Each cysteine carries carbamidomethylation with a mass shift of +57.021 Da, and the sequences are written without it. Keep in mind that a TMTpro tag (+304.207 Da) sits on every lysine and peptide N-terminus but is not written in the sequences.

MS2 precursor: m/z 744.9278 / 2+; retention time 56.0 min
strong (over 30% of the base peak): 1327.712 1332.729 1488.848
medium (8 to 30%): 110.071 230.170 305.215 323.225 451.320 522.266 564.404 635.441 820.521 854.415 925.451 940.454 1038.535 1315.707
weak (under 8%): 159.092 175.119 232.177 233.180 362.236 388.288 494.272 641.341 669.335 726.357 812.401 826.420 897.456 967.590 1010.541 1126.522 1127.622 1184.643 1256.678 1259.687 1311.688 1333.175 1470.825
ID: GCFGQAIK, 99%
Explained intensity: 51%
Species: Rattus norvegicus
Matched peaks: y1 (451.320), y2 (564.404), y3 (635.441), y5 (820.521), y6 (967.590), y7 (1127.622), b1 (362.236), b2 (522.266), b3 (669.335), b4 (726.357), b5 (854.415), b6 (925.451), b7 (1038.535), a2 (494.272), a3 (641.341), a5 (826.420), a6 (897.456), a7 (1010.541), precursor (1488.848), whole tag (305.215)

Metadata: Organism of origin: Rattus norvegicus. Conditions of this sample: material: hippocampus; time: young adult (8 weeks old at start); tmt mix: ethanol gavage and water gavage rats; fraction: 12. Peptides were generated by digestion with trypsin. The mass spectrometer used for acquisition was Q Exactive HF.